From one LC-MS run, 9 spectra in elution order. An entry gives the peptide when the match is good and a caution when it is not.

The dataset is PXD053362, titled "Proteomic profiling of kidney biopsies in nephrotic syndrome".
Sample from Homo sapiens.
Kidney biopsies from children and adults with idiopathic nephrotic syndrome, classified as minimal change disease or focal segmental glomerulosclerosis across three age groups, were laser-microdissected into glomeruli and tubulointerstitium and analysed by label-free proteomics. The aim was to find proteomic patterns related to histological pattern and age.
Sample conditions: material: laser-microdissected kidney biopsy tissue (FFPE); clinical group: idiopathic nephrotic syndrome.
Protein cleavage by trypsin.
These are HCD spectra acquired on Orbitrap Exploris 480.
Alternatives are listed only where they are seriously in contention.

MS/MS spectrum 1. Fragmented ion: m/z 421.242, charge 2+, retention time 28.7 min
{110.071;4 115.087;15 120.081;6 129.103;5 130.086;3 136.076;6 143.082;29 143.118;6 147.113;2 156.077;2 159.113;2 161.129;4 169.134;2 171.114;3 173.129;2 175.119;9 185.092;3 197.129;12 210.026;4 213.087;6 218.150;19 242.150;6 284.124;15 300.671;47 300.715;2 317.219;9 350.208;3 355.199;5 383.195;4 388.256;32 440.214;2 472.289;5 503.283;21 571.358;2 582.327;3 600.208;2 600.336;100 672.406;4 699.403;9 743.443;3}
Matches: not identified

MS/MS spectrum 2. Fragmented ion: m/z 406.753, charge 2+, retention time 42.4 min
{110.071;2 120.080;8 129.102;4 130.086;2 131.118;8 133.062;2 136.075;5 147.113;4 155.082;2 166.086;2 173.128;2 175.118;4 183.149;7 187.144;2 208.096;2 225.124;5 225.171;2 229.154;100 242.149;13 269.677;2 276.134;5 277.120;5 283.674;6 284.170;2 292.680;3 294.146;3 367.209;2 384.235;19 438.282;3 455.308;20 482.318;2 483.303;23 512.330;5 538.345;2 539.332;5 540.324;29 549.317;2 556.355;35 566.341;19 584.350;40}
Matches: {"RLNVTPL": "leaning"}
Peak annotations: y2 +PL (229.15) | b3 +RLN (384.24) | b4 +V (483.30) | b5 +T (584.35) | b5++ (292.68) | b3-NH3 (367.21) | b5-H2O (566.34) | b5-H2O++ (283.67) | a4 (455.31) | a5 (556.36)

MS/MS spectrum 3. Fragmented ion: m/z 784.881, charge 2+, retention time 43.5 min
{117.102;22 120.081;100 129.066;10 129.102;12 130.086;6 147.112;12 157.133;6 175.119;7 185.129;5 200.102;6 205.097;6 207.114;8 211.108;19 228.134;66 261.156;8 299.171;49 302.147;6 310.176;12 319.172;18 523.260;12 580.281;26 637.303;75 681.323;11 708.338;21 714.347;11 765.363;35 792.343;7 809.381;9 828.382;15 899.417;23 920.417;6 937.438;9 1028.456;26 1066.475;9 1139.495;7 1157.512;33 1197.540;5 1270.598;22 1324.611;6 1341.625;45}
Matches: {"VQALEEANND[-18.0106]LENK": "leaning", "VQALEEANNDLE[-18.0106]NK": "doubtful"}
From protein: Keratin, type I cytoskeletal 9 (KRT9, P35527)
Species: Homo sapiens
Peak annotations for the first candidate: y1 +K (147.11) | y2 +N (261.16) | y6 (714.35) | y7 +N (828.38) | y8 +A (899.42) | y9 +E (1028.46) | y10 +E (1157.51) | y11 +L (1270.60) | y12 +A (1341.63) | b2 +VQ (228.13) | b3 +A (299.17) | b10 (1066.48) | y1-H2O (129.10) | y1-NH3 (130.09) | y10-H2O (1139.50) | y12-NH3 (1324.61) | b2-NH3 (211.11) | int(AL-CO) (157.13) | int(AL) (185.13) | int(QA) (200.10)

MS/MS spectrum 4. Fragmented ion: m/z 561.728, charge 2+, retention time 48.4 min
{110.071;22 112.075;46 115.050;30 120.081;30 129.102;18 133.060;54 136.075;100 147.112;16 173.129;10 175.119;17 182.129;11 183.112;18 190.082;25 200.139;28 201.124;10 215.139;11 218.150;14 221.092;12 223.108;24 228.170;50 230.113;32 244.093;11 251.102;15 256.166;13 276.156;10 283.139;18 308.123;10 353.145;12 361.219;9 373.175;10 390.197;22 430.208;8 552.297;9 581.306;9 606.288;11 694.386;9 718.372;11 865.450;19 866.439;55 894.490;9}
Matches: {"GGGGSFGYSYGGG": "leaning"}
Peak annotations: y2 +GG (133.06) | y3 +G (190.08) | y4 +Y (353.15) | b2 +GG (115.05) | int(GYS) (308.12) | imm F (120.08) | imm Y (136.08)

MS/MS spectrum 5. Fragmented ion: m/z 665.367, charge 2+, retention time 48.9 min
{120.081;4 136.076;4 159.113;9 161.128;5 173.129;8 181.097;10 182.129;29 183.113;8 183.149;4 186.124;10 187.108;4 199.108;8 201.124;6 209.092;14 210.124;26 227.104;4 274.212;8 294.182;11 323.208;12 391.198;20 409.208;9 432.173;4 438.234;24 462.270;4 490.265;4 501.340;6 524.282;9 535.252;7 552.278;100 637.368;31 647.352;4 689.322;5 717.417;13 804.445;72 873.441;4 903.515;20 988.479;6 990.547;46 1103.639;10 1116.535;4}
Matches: unassigned

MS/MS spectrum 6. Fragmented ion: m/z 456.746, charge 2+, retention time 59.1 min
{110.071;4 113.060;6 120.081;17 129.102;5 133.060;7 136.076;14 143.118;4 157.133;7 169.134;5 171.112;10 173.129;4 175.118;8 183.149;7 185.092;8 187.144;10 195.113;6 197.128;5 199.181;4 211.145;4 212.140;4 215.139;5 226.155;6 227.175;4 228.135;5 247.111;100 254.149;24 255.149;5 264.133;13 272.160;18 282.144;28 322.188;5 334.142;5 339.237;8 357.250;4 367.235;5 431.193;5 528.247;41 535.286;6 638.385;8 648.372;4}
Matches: {"LGTLPPSPM": "confident"}
Modifications: none
Monoisotopic mass: 911.4786 Da
Explained intensity: 69%
Cleavages seen: 6 of 8
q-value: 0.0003
From protein: Tubulointerstitial nephritis antigen (TINAG, Q9UJW2)
Species: Homo sapiens
Cleavage: one end was not made by the enzyme
Peak annotations: y2 +PM (247.11) | y3 +S (334.14) | y4 +P (431.19) | y5 +P (528.25) | b2 +LG (171.11) | b3 +T (272.16) | b3-H2O (254.15) | b4-H2O (367.24) | b7-H2O (648.37) | a2 (143.12) | int(LP-CO) (183.15) | int(PS) (185.09) | int(TL-CO) (187.14) | int(PP) (195.11) | int(TL-H2O) (197.13) | int(LP) (211.15) | int(TL) (215.14) | int(PPS-H2O) (264.13) | int(PPS) (282.14)

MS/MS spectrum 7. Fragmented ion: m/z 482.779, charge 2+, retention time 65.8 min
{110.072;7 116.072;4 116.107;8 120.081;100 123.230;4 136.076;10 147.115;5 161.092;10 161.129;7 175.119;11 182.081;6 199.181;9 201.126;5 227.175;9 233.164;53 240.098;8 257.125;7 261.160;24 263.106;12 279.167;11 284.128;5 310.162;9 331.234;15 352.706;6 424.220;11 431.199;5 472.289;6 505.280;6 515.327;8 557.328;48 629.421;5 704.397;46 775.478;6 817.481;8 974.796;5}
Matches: {"FLFPEGIK[+14.0157]": "leaning", "FLFPE[+14.0157]GIK": "doubtful"}
Peak annotations for the first candidate: y1 +K[+14.0157] (161.13) | y3 +GI (331.23) | y5 +PE (557.33) | y5++ (279.17) | y6 +F (704.40) | y6++ (352.71) | y7 +L (817.48) | b2 +FL (261.16) | b4 +FP (505.28) | a2 (233.16) | imm F (120.08)

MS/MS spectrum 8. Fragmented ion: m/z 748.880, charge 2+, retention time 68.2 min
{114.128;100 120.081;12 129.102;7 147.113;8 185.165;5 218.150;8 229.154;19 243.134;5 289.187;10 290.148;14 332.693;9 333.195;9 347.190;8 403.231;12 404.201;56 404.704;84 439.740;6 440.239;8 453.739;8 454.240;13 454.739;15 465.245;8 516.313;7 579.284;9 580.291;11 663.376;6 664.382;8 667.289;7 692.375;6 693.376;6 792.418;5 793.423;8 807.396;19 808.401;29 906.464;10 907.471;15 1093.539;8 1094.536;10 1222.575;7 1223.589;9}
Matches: {"GQHLSDAFAQVNPL": "tentative", "AGTRTFLEAM[+15.9949]QAGK": "doubtful"}
Peak annotations for the first candidate: y2 +PL (229.15) | imm F (120.08)

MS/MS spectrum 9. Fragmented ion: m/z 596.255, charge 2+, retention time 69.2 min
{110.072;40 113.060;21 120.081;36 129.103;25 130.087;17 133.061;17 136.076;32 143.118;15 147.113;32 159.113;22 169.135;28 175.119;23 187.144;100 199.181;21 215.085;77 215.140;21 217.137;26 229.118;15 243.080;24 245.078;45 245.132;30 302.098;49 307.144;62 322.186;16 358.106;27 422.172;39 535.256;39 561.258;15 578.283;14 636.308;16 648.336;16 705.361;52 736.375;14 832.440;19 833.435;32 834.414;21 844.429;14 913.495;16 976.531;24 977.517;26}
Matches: {"C[+39.9949]VDEGLLDC[+57.0215]K": "leaning"}
Peak annotations: y1 +K (147.11) | y2 +C[+57.0215] (307.14) | y3 +D (422.17) | y4 +L (535.26) | y5 +L (648.34) | y6 +G (705.36) | b2 +C[+39.9949]V (243.08) | b3 +D (358.11) | y1-H2O (129.10) | y1-NH3 (130.09) | a2 (215.09) | int(DEG) (302.10)